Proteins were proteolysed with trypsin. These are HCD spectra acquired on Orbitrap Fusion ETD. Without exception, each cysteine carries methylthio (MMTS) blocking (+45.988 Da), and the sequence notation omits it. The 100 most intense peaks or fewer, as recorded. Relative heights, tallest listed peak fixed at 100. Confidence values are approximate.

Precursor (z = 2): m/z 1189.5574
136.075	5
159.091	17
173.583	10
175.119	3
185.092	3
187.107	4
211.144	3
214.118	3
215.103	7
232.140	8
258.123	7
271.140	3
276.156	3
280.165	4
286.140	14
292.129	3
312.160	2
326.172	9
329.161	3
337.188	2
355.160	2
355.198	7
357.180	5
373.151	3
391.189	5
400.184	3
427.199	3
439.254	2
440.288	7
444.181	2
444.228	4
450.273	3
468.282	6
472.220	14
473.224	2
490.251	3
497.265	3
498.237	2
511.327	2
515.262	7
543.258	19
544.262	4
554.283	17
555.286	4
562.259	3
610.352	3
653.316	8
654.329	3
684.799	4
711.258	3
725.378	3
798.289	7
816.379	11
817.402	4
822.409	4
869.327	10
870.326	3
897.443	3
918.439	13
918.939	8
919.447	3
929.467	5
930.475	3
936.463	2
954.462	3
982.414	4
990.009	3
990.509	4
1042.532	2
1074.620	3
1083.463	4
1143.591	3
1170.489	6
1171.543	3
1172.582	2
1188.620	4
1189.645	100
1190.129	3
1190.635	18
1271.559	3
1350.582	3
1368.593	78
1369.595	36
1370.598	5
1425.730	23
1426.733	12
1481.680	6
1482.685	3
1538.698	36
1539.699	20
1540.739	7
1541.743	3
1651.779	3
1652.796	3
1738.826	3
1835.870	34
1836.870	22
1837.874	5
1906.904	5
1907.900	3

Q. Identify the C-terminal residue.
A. Residue: arginine (R).

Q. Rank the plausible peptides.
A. DVAWAPSIGLPTSTIASCSQDGR (secure)

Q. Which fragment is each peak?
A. imm. W (159.091), y1 (175.119), internal PS (185.092), a2 (187.107), internal LP (211.144), b2 (215.103), y2 (232.140), internal AW (258.123), b3 (286.140), y3-18 (329.161), internal PSIG (355.198), a4 (444.228), internal PSIGL (468.282), b4 (472.220), b4+i (473.224), a5 (515.262), b5 (543.258), b5+i (544.262), y5 (562.259), y13^2 (684.799), y6 (711.258), y7 (798.289), b8-18 (822.409), y8 (869.327), y8+i (870.326), b9 (897.443), y18^2 (918.439), y18^2+i (918.939), y18^2+2i (919.447), y9 (982.414), y10 (1083.463), y11 (1170.489), y13-18 (1350.582), y13 (1368.593), y13+i (1369.595), y13+2i (1370.598), y14 (1481.680), y14+i (1482.685), y15 (1538.698), y15+i (1539.699), y16 (1651.779), y16+i (1652.796), y17 (1738.826), y18 (1835.870), y18+i (1836.870), y18+2i (1837.874), y19 (1906.904), y19+i (1907.900)

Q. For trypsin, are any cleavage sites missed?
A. Missed cleavages: none.

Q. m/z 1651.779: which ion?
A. m/z 1651.779: y16, the last 16 residues (IGLPTSTIASCSQDGR), charge 1+.

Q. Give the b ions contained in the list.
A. b2, b3, b4, b5 and b9.